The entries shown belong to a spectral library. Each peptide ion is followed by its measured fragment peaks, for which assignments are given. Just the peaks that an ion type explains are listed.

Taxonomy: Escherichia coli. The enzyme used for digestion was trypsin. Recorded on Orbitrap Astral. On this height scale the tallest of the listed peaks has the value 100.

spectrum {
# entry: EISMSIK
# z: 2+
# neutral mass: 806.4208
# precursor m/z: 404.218
|Peak m/z|height|ion|
|---:|---:|---:|
|129.102|12|y1-H2O|
|130.086|15|y1-NH3|
|147.113|38|y1|
|173.128|7|internal-IS-CO|
|191.085|11|internal-SM-CO|
|201.069|2|internal-SM-H2O|
|201.123|5|internal-IS|
|215.139|42|a2|
|219.079|9|internal-SM|
|225.123|11|b2-H2O|
|243.133|2|b2|
|260.196|14|y2|
|274.149|2|y5-H2O 2+|
|283.154|9|y5 2+|
|288.101|10|internal-SMS-H2O|
|306.111|11|internal-SMS|
|312.155|23|b3-H2O|
|329.218|3|y3-H2O|
|347.228|64|y3|
|419.195|3|internal-ISMS|
|460.258|4|y4-H2O|
|478.268|23|y4|
|530.227|2|b5-H2O|
|547.289|6|y5-H2O|
|565.300|100|y5|
}
Confidence in the match: 99%